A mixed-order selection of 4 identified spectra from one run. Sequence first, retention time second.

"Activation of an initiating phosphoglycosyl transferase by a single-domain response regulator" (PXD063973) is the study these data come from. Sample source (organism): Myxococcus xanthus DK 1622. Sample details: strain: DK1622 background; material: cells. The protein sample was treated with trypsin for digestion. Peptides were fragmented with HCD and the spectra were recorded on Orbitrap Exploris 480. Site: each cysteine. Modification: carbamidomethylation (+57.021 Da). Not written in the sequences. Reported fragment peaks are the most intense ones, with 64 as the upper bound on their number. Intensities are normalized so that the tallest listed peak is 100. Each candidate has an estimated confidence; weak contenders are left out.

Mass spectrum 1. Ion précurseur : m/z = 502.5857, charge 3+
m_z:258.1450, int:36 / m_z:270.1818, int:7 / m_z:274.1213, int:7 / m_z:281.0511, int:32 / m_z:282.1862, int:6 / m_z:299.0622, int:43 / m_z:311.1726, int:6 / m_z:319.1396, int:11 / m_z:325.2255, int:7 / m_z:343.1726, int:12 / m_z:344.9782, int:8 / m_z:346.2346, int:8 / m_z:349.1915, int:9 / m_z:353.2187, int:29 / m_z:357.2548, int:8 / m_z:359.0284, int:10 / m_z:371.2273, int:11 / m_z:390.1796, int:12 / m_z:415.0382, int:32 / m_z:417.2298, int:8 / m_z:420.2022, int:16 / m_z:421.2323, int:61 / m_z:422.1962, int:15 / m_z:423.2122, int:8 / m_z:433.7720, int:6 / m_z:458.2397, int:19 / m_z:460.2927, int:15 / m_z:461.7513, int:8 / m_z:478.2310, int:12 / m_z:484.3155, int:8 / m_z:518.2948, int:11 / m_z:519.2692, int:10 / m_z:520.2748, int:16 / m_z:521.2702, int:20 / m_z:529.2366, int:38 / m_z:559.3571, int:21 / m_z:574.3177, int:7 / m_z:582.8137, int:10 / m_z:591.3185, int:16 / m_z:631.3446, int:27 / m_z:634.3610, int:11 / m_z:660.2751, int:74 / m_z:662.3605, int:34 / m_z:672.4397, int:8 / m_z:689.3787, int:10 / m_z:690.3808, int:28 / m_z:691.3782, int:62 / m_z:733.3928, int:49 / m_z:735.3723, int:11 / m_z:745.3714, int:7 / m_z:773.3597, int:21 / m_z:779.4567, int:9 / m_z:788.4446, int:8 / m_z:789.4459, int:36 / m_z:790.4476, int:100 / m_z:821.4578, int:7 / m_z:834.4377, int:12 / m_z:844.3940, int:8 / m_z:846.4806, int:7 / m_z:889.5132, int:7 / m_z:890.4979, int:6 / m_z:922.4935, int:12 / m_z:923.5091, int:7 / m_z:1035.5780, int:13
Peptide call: RAN[+0.9840]GEMLAAIEAMK, 0.95
Annotation:
m_z:258.1450, int:36, assignment:unassigned / m_z:270.1818, int:7, assignment:unassigned / m_z:274.1213, int:7, assignment:unassigned / m_z:281.0511, int:32, assignment:unassigned / m_z:282.1862, int:6, assignment:unassigned / m_z:299.0622, int:43, assignment:unassigned / m_z:311.1726, int:6, assignment:unassigned / m_z:319.1396, int:11, assignment:unassigned / m_z:325.2255, int:7, assignment:unassigned / m_z:343.1726, int:12, assignment:b3 / m_z:344.9782, int:8, assignment:unassigned / m_z:346.2346, int:8, assignment:unassigned / m_z:349.1915, int:9, assignment:y3 / m_z:353.2187, int:29, assignment:unassigned / m_z:357.2548, int:8, assignment:unassigned / m_z:359.0284, int:10, assignment:unassigned / m_z:371.2273, int:11, assignment:unassigned / m_z:390.1796, int:12, assignment:unassigned / m_z:415.0382, int:32, assignment:unassigned / m_z:417.2298, int:8, assignment:unassigned / m_z:420.2022, int:16, assignment:unassigned / m_z:421.2323, int:61, assignment:unassigned / m_z:422.1962, int:15, assignment:unassigned / m_z:423.2122, int:8, assignment:unassigned / m_z:433.7720, int:6, assignment:unassigned / m_z:458.2397, int:19, assignment:unassigned / m_z:460.2927, int:15, assignment:unassigned / m_z:461.7513, int:8, assignment:unassigned / m_z:478.2310, int:12, assignment:y4 / m_z:484.3155, int:8, assignment:unassigned / m_z:518.2948, int:11, assignment:unassigned / m_z:519.2692, int:10, assignment:unassigned / m_z:520.2748, int:16, assignment:unassigned / m_z:521.2702, int:20, assignment:unassigned / m_z:529.2366, int:38, assignment:b5 / m_z:559.3571, int:21, assignment:unassigned / m_z:574.3177, int:7, assignment:unassigned / m_z:582.8137, int:10, assignment:unassigned / m_z:591.3185, int:16, assignment:y5 / m_z:631.3446, int:27, assignment:unassigned / m_z:634.3610, int:11, assignment:unassigned / m_z:660.2751, int:74, assignment:b6 / m_z:662.3605, int:34, assignment:y6 / m_z:672.4397, int:8, assignment:unassigned / m_z:689.3787, int:10, assignment:unassigned / m_z:690.3808, int:28, assignment:unassigned / m_z:691.3782, int:62, assignment:unassigned / m_z:733.3928, int:49, assignment:y7 / m_z:735.3723, int:11, assignment:unassigned / m_z:745.3714, int:7, assignment:a7 / m_z:773.3597, int:21, assignment:b7 / m_z:779.4567, int:9, assignment:unassigned / m_z:788.4446, int:8, assignment:unassigned / m_z:789.4459, int:36, assignment:unassigned / m_z:790.4476, int:100, assignment:unassigned / m_z:821.4578, int:7, assignment:unassigned / m_z:834.4377, int:12, assignment:unassigned / m_z:844.3940, int:8, assignment:b8 / m_z:846.4806, int:7, assignment:y8 / m_z:889.5132, int:7, assignment:unassigned / m_z:890.4979, int:6, assignment:unassigned / m_z:922.4935, int:12, assignment:unassigned / m_z:923.5091, int:7, assignment:unassigned / m_z:1035.5780, int:13, assignment:unassigned
Elution time: 28.0 minutes

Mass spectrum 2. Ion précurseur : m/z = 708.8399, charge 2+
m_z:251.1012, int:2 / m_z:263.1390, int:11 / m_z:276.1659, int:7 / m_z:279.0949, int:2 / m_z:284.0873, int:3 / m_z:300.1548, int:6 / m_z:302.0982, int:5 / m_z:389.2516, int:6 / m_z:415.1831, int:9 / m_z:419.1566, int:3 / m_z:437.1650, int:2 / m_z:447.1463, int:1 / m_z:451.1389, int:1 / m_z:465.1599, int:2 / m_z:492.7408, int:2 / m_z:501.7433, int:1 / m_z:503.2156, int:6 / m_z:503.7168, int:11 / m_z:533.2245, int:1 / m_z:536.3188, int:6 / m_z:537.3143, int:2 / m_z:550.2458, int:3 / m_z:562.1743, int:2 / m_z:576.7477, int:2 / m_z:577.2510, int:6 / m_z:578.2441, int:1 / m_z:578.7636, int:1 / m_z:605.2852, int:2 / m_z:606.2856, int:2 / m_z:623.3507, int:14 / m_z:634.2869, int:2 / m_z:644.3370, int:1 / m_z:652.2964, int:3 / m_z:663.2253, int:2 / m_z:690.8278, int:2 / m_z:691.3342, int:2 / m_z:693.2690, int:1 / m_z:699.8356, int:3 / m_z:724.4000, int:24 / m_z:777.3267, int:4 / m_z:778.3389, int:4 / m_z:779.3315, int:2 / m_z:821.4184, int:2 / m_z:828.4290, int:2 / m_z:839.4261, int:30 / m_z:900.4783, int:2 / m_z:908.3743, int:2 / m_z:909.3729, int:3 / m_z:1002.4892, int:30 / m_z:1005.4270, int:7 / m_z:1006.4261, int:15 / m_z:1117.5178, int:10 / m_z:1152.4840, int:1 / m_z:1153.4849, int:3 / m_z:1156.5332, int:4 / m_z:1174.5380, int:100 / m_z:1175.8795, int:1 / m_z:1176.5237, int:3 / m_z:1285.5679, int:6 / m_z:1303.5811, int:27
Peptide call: IEGDYDTSFLTR, 0.90
Annotation:
m_z:251.1012, int:2, assignment:unassigned / m_z:263.1390, int:11, assignment:unassigned / m_z:276.1659, int:7, assignment:y2 / m_z:279.0949, int:2, assignment:unassigned / m_z:284.0873, int:3, assignment:EGD-H2O internal / m_z:300.1548, int:6, assignment:b3 / m_z:302.0982, int:5, assignment:EGD internal / m_z:389.2516, int:6, assignment:y3 / m_z:415.1831, int:9, assignment:b4 / m_z:419.1566, int:3, assignment:unassigned / m_z:437.1650, int:2, assignment:unassigned / m_z:447.1463, int:1, assignment:unassigned / m_z:451.1389, int:1, assignment:unassigned / m_z:465.1599, int:2, assignment:EGDY internal / m_z:492.7408, int:2, assignment:y8-H2O²⁺ / m_z:501.7433, int:1, assignment:y8²⁺ / m_z:503.2156, int:6, assignment:unassigned / m_z:503.7168, int:11, assignment:unassigned / m_z:533.2245, int:1, assignment:unassigned / m_z:536.3188, int:6, assignment:y4 / m_z:537.3143, int:2, assignment:unassigned / m_z:550.2458, int:3, assignment:unassigned / m_z:562.1743, int:2, assignment:unassigned / m_z:576.7477, int:2, assignment:unassigned / m_z:577.2510, int:6, assignment:unassigned / m_z:578.2441, int:1, assignment:b5 / m_z:578.7636, int:1, assignment:y10-H2O²⁺ / m_z:605.2852, int:2, assignment:unassigned / m_z:606.2856, int:2, assignment:unassigned / m_z:623.3507, int:14, assignment:y5 / m_z:634.2869, int:2, assignment:unassigned / m_z:644.3370, int:1, assignment:unassigned / m_z:652.2964, int:3, assignment:y11²⁺ / m_z:663.2253, int:2, assignment:unassigned / m_z:690.8278, int:2, assignment:unassigned / m_z:691.3342, int:2, assignment:unassigned / m_z:693.2690, int:1, assignment:b6 / m_z:699.8356, int:3, assignment:precursor-H2O²⁺ / m_z:724.4000, int:24, assignment:y6 / m_z:777.3267, int:4, assignment:unassigned / m_z:778.3389, int:4, assignment:unassigned / m_z:779.3315, int:2, assignment:unassigned / m_z:821.4184, int:2, assignment:y7-H2O / m_z:828.4290, int:2, assignment:unassigned / m_z:839.4261, int:30, assignment:y7 / m_z:900.4783, int:2, assignment:unassigned / m_z:908.3743, int:2, assignment:unassigned / m_z:909.3729, int:3, assignment:unassigned / m_z:1002.4892, int:30, assignment:y8 / m_z:1005.4270, int:7, assignment:unassigned / m_z:1006.4261, int:15, assignment:unassigned / m_z:1117.5178, int:10, assignment:y9 / m_z:1152.4840, int:1, assignment:unassigned / m_z:1153.4849, int:3, assignment:unassigned / m_z:1156.5332, int:4, assignment:y10-H2O / m_z:1174.5380, int:100, assignment:y10 / m_z:1175.8795, int:1, assignment:unassigned / m_z:1176.5237, int:3, assignment:unassigned / m_z:1285.5679, int:6, assignment:y11-H2O / m_z:1303.5811, int:27, assignment:y11
Elution time: 24.6 minutes

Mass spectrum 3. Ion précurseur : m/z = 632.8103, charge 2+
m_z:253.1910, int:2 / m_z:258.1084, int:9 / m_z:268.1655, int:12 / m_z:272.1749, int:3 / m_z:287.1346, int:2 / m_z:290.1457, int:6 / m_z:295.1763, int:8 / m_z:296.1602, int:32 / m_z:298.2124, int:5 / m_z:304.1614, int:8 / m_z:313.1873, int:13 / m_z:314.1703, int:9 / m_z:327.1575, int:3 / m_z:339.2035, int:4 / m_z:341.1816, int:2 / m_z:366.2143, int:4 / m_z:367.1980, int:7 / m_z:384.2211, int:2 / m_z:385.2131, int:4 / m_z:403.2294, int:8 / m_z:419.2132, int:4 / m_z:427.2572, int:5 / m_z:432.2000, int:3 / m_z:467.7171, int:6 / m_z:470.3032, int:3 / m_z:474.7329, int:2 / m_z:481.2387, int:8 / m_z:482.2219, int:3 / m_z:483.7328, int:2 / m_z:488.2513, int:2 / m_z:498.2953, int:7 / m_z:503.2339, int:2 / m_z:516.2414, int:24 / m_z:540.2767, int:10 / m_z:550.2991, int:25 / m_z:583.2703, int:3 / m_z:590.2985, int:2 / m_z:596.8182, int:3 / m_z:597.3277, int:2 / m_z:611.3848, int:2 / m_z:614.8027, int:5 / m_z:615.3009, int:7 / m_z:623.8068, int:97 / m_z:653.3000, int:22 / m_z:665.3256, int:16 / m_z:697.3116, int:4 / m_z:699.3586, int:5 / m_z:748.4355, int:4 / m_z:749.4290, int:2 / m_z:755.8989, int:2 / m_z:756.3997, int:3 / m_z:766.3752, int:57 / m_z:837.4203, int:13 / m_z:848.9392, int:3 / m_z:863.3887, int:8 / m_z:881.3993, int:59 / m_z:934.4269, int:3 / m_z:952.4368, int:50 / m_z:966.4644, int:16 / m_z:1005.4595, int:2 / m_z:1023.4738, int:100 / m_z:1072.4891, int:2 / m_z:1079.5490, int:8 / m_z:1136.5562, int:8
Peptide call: QLAADTDFVER, 0.99
Annotation:
m_z:253.1910, int:2, assignment:unassigned / m_z:258.1084, int:9, assignment:AAD internal / m_z:268.1655, int:12, assignment:unassigned / m_z:272.1749, int:3, assignment:unassigned / m_z:287.1346, int:2, assignment:y2-NH3 / m_z:290.1457, int:6, assignment:unassigned / m_z:295.1763, int:8, assignment:b3-H2O / m_z:296.1602, int:32, assignment:b3-NH3 / m_z:298.2124, int:5, assignment:unassigned / m_z:304.1614, int:8, assignment:y2 / m_z:313.1873, int:13, assignment:b3 / m_z:314.1703, int:9, assignment:unassigned / m_z:327.1575, int:3, assignment:unassigned / m_z:339.2035, int:4, assignment:unassigned / m_z:341.1816, int:2, assignment:unassigned / m_z:366.2143, int:4, assignment:b4-H2O / m_z:367.1980, int:7, assignment:b4-NH3 / m_z:384.2211, int:2, assignment:b4 / m_z:385.2131, int:4, assignment:unassigned / m_z:403.2294, int:8, assignment:y3 / m_z:419.2132, int:4, assignment:unassigned / m_z:427.2572, int:5, assignment:unassigned / m_z:432.2000, int:3, assignment:y7-H2O²⁺ / m_z:467.7171, int:6, assignment:y8-H2O²⁺ / m_z:470.3032, int:3, assignment:unassigned / m_z:474.7329, int:2, assignment:unassigned / m_z:481.2387, int:8, assignment:b5-H2O / m_z:482.2219, int:3, assignment:b5-NH3 / m_z:483.7328, int:2, assignment:unassigned / m_z:488.2513, int:2, assignment:unassigned / m_z:498.2953, int:7, assignment:unassigned / m_z:503.2339, int:2, assignment:y9-H2O²⁺ / m_z:516.2414, int:24, assignment:unassigned / m_z:540.2767, int:10, assignment:unassigned / m_z:550.2991, int:25, assignment:y4 / m_z:583.2703, int:3, assignment:b6-NH3 / m_z:590.2985, int:2, assignment:unassigned / m_z:596.8182, int:3, assignment:unassigned / m_z:597.3277, int:2, assignment:unassigned / m_z:611.3848, int:2, assignment:unassigned / m_z:614.8027, int:5, assignment:unassigned / m_z:615.3009, int:7, assignment:unassigned / m_z:623.8068, int:97, assignment:precursor-H2O²⁺ / m_z:653.3000, int:22, assignment:unassigned / m_z:665.3256, int:16, assignment:y5 / m_z:697.3116, int:4, assignment:b7-H2O / m_z:699.3586, int:5, assignment:unassigned / m_z:748.4355, int:4, assignment:unassigned / m_z:749.4290, int:2, assignment:unassigned / m_z:755.8989, int:2, assignment:unassigned / m_z:756.3997, int:3, assignment:unassigned / m_z:766.3752, int:57, assignment:y6 / m_z:837.4203, int:13, assignment:unassigned / m_z:848.9392, int:3, assignment:unassigned / m_z:863.3887, int:8, assignment:y7-H2O / m_z:881.3993, int:59, assignment:y7 / m_z:934.4269, int:3, assignment:y8-H2O / m_z:952.4368, int:50, assignment:y8 / m_z:966.4644, int:16, assignment:unassigned / m_z:1005.4595, int:2, assignment:y9-H2O / m_z:1023.4738, int:100, assignment:y9 / m_z:1072.4891, int:2, assignment:b10-H2O / m_z:1079.5490, int:8, assignment:unassigned / m_z:1136.5562, int:8, assignment:y10
Elution time: 20.3 minutes

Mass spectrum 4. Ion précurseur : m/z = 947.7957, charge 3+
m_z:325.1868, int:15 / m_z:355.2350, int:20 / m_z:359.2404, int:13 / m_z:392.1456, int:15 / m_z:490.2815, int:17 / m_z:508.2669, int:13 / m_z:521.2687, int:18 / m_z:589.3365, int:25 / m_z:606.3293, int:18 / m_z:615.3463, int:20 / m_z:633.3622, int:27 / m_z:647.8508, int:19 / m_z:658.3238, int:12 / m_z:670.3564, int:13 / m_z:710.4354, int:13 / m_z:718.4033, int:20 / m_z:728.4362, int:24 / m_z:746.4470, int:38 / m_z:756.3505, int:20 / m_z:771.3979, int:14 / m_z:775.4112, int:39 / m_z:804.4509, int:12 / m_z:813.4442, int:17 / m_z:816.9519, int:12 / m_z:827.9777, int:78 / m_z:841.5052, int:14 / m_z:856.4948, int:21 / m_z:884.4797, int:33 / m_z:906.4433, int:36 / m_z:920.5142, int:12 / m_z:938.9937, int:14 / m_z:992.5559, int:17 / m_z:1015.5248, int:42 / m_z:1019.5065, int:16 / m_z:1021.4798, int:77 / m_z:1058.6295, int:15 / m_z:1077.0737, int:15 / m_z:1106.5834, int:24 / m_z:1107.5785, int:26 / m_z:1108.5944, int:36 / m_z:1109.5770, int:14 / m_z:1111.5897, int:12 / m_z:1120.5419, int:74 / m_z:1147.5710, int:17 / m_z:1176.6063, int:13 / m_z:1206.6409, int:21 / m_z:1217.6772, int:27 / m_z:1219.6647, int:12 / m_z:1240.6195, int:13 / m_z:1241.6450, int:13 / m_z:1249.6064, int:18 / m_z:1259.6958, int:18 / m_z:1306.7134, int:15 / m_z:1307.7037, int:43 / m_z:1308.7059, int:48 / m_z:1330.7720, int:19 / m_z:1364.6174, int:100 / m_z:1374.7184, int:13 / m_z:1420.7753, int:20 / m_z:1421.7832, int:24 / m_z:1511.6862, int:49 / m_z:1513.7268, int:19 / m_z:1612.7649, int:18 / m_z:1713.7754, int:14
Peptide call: LIQAQSTAAMLTTFN[+0.9840]EVDMGEVMALR, 0.99
Annotation:
m_z:325.1868, int:15, assignment:unassigned / m_z:355.2350, int:20, assignment:b3 / m_z:359.2404, int:13, assignment:y3 / m_z:392.1456, int:15, assignment:FN[+0.9840]E internal / m_z:490.2815, int:17, assignment:y4 / m_z:508.2669, int:13, assignment:unassigned / m_z:521.2687, int:18, assignment:unassigned / m_z:589.3365, int:25, assignment:unassigned / m_z:606.3293, int:18, assignment:unassigned / m_z:615.3463, int:20, assignment:unassigned / m_z:633.3622, int:27, assignment:unassigned / m_z:647.8508, int:19, assignment:unassigned / m_z:658.3238, int:12, assignment:unassigned / m_z:670.3564, int:13, assignment:unassigned / m_z:710.4354, int:13, assignment:unassigned / m_z:718.4033, int:20, assignment:y6 / m_z:728.4362, int:24, assignment:unassigned / m_z:746.4470, int:38, assignment:unassigned / m_z:756.3505, int:20, assignment:y13²⁺ / m_z:771.3979, int:14, assignment:unassigned / m_z:775.4112, int:39, assignment:y7 / m_z:804.4509, int:12, assignment:unassigned / m_z:813.4442, int:17, assignment:b8 / m_z:816.9519, int:12, assignment:unassigned / m_z:827.9777, int:78, assignment:unassigned / m_z:841.5052, int:14, assignment:unassigned / m_z:856.4948, int:21, assignment:unassigned / m_z:884.4797, int:33, assignment:b9 / m_z:906.4433, int:36, assignment:y8 / m_z:920.5142, int:12, assignment:unassigned / m_z:938.9937, int:14, assignment:unassigned / m_z:992.5559, int:17, assignment:unassigned / m_z:1015.5248, int:42, assignment:b10 / m_z:1019.5065, int:16, assignment:unassigned / m_z:1021.4798, int:77, assignment:y9 / m_z:1058.6295, int:15, assignment:unassigned / m_z:1077.0737, int:15, assignment:unassigned / m_z:1106.5834, int:24, assignment:unassigned / m_z:1107.5785, int:26, assignment:unassigned / m_z:1108.5944, int:36, assignment:unassigned / m_z:1109.5770, int:14, assignment:unassigned / m_z:1111.5897, int:12, assignment:b11-NH3 / m_z:1120.5419, int:74, assignment:y10 / m_z:1147.5710, int:17, assignment:unassigned / m_z:1176.6063, int:13, assignment:unassigned / m_z:1206.6409, int:21, assignment:unassigned / m_z:1217.6772, int:27, assignment:unassigned / m_z:1219.6647, int:12, assignment:unassigned / m_z:1240.6195, int:13, assignment:unassigned / m_z:1241.6450, int:13, assignment:unassigned / m_z:1249.6064, int:18, assignment:y11 / m_z:1259.6958, int:18, assignment:unassigned / m_z:1306.7134, int:15, assignment:unassigned / m_z:1307.7037, int:43, assignment:unassigned / m_z:1308.7059, int:48, assignment:unassigned / m_z:1330.7720, int:19, assignment:unassigned / m_z:1364.6174, int:100, assignment:y12 / m_z:1374.7184, int:13, assignment:unassigned / m_z:1420.7753, int:20, assignment:unassigned / m_z:1421.7832, int:24, assignment:unassigned / m_z:1511.6862, int:49, assignment:y13 / m_z:1513.7268, int:19, assignment:unassigned / m_z:1612.7649, int:18, assignment:y14 / m_z:1713.7754, int:14, assignment:y15
Elution time: 40.0 minutes